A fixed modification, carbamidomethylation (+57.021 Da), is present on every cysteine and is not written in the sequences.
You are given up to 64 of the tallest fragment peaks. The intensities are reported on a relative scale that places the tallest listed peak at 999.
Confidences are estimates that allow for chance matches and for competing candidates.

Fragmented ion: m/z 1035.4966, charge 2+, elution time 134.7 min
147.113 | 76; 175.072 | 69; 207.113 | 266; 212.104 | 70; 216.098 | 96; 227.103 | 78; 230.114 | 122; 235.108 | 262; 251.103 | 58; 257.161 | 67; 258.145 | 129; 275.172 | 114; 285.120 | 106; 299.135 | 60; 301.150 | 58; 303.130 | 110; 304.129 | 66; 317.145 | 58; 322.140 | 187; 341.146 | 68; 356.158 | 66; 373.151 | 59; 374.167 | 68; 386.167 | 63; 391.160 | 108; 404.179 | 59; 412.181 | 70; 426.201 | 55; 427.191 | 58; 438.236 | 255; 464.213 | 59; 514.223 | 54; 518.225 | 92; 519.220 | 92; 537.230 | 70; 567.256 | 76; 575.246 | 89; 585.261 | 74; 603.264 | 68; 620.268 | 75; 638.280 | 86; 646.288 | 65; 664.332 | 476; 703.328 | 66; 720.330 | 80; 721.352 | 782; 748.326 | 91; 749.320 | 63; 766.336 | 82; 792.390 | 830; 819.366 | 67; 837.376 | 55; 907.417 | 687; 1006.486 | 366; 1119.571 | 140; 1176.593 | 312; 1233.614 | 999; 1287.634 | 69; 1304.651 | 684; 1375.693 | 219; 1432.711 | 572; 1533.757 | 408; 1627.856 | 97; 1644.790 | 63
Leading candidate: AYSSQTGAAGGLVDAGPEYQK (prob. 0.99)
Calculated monoisotopic mass: 2068.9702 Da
Intensity explained: 90%
Source protein: ATP synthase peripheral stalk subunit F6, mitochondrial (si:ch211-140m22.7, A0A8M3B5K9)
Location: 420-440
Assigned peaks: y1 = 147.11, int(SS) = 175.07, a2 = 207.11, int(QT-H2O) = 212.10, int(SQ) = 216.10, int(PE) = 227.10, int(QT) = 230.11, b2 = 235.11, int(YS) = 251.10, y2-H2O = 257.16, y2-NH3 = 258.15, y2 = 275.17, int(SSQ-H2O) = 285.12, int(SQT-H2O) = 299.14, int(TGAA) = 301.15, int(SSQ) = 303.13, b3-H2O = 304.13, int(SQT) = 317.15, b3 = 322.14, int(DAGP) = 341.15, int(SQTG) = 374.17, b4-H2O = 391.16, int(SSQT) = 404.18, y3 = 438.24, int(PEYQ) = 518.23, b5-H2O = 519.22, b5 = 537.23, b6-H2O = 620.27, b6 = 638.28, y5 = 664.33, y6 = 721.35, b8-H2O = 748.33, b8 = 766.34, y7 = 792.39, b9-H2O = 819.37, b9 = 837.38, y8 = 907.42, y9 = 1006.49, y10 = 1119.57, y11 = 1176.59, y12 = 1233.61, y13-NH3 = 1287.63, y13 = 1304.65, y14 = 1375.69, y15 = 1432.71, y16 = 1533.76, y17-NH3 = 1644.79

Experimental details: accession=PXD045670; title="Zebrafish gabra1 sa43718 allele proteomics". Origin (species): Danio rerio. TCA precipitation, PreOmics iST tryptic digestion, C18 nanoLC (180 min gradient), Q Exactive Plus DDA top10 positive mode, label-free spectral counts. Conditions of this sample: material: whole brain homogenate. Proteolytic enzyme: trypsin.